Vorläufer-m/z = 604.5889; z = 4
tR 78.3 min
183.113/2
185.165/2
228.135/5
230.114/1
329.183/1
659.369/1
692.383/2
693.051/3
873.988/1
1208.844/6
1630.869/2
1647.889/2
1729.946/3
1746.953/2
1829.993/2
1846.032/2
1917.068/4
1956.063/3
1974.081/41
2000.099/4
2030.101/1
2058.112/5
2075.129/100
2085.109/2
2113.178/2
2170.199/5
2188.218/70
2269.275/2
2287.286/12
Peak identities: 1647.89 = y14, 1746.95 = y15 +V, 873.99 = y15^2, 1846.03 = y16 +V, 1917.07 = y17 +A, 1974.08 = y18 +G, 2075.13 = y19 +T, 692.38 = y19^3, 2188.22 = y20 +I, 2287.29 = y21 +V, 228.14 = b3 +GAV, 1630.87 = y14-NH3, 1729.95 = y15-NH3, 1956.06 = y18-H2O, 2058.11 = y19-NH3, 2170.20 = y20-H2O, 2269.28 = y21-H2O, 230.11 = int TGA, 329.18 = int TGAV
Assignment: GAVITGAVVAAVMWRRKSSDRKG, 90%
Formula: C104H179N35O29S; Monoisotopic mass: 2414.3329 Da; Mass error: -2.6 ppm; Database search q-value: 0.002; Taxon: Homo sapiens; Precursor neutral mass: 2414.326 Da; Order taken from the database: G1-A2, A10-G23

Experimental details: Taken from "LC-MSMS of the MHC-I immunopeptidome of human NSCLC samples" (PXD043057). Source organism: Homo sapiens. The sample: material: lung tumor tissue; clinical group: non-small cell lung carcinoma; extract: MHC class I immunoprecipitation (W6/32), eluted peptides. Protease treatment was omitted before the peptides were measured. MS instrument: orbitrap.